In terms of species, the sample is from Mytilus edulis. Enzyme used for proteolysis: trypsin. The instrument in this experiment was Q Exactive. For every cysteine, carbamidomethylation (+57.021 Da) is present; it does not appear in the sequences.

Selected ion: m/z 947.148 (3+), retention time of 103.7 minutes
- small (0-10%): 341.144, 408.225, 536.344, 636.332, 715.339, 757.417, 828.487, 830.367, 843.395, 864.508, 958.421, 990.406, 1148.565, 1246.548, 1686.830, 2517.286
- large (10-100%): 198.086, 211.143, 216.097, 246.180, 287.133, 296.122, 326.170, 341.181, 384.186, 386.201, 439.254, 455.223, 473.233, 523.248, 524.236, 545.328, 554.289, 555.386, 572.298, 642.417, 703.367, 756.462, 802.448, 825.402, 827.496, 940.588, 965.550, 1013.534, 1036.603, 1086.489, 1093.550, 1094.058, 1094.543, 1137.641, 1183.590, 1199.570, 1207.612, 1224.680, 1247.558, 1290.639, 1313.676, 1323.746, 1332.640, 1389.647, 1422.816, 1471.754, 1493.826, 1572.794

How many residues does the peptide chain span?
Residues: 25.

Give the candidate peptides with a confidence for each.
1) QSPIDICPDKITCDQQLANSPLVVK, probability 99%

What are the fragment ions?
326.170 internal PID
827.496 y8
555.386 y5
940.588 y9
524.236 b5-NH3
756.462 y7
216.097 b2
523.248 b5-H2O
642.417 y6
1013.534 y18^2+
1572.794 y14
1207.612 y21^2+
1094.058 y19^2+ isotope
341.181 internal PDK
198.086 b2-H2O
439.254 internal PIDI
386.201 internal LANS
1471.754 y13
296.122 b3-NH3
246.180 y2
1093.550 y19^2+
715.339 internal PDKITC
636.332 b6-H2O
408.225 b4-H2O